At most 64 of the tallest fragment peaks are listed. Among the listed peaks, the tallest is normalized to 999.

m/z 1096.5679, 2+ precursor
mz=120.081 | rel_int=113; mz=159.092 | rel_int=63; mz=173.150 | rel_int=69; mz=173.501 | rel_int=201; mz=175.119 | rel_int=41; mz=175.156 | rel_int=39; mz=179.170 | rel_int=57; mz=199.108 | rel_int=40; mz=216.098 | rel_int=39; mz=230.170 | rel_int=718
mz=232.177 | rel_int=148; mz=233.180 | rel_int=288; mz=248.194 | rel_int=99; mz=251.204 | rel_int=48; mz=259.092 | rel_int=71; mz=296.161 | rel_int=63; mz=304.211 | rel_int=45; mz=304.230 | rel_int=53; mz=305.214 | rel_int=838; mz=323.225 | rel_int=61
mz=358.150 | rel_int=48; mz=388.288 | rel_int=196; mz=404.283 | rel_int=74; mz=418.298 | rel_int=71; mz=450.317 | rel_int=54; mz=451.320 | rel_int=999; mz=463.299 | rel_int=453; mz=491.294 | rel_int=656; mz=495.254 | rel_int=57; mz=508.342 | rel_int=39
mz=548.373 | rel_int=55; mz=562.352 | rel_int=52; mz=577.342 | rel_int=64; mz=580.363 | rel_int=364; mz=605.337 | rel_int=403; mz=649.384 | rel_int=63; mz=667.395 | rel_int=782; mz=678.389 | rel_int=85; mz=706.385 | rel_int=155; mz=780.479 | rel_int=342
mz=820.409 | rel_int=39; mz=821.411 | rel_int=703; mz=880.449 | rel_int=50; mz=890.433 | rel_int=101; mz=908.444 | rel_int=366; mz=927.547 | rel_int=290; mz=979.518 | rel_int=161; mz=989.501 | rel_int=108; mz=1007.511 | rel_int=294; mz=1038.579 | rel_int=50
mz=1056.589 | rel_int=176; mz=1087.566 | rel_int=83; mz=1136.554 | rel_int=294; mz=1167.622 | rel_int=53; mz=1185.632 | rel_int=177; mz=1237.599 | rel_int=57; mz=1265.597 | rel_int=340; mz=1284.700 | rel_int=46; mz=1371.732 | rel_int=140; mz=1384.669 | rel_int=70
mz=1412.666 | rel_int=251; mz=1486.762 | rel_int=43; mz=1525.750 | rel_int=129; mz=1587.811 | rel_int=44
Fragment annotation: 120.081 imm F; 159.092 imm W; 216.098 int(NT); 259.092 int(EE); 305.214 intact tag; 451.320 y1; 463.299 a1; 491.294 b1; 562.352 y2-H2O; 577.342 a2; 580.363 y2; 605.337 b2; 649.384 y3-H2O; 667.395 y3; 678.389 a3; 706.385 b3; 780.479 y4; 821.411 b4; 880.449 a5; 890.433 b5-H2O; 908.444 b5; 927.547 y5; 979.518 a6; 989.501 b6-H2O; 1007.511 b6; 1038.579 y6-H2O; 1056.589 y6; 1087.566 p-H2O^2; 1136.554 b7; 1167.622 y7-H2O; 1185.632 y7; 1237.599 a8; 1265.597 b8; 1284.700 y8; 1371.732 y9; 1384.669 a9; 1412.666 b9; 1486.762 y10; 1525.750 b10; 1587.811 y11
Top candidate: (tmtpro)-WNTDSVEEFLSEK(tmtpro), secure, 99%
Mods: a TMTpro tag on the N-terminus and a TMTpro tag on K13
Chemical formula: C86[13C]14H152N18[15N]4O32
Theoretical neutral mass: 2191.1294 Da
Error: -3.7 ppm
Explained intensity: 79%
Protein match: Selenoprotein F (Selenof, Q923V8)
Position in protein: 146-158
Precursor neutral mass: 2191.121 Da
Residues the ladder does not order: none

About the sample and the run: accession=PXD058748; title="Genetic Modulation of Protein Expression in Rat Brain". Material from Rattus norvegicus was analysed. The sample: material: whole brain. Enzymatic digestion was performed using trypsin. Spectra were recorded on Orbitrap Fusion using HCD fragmentation.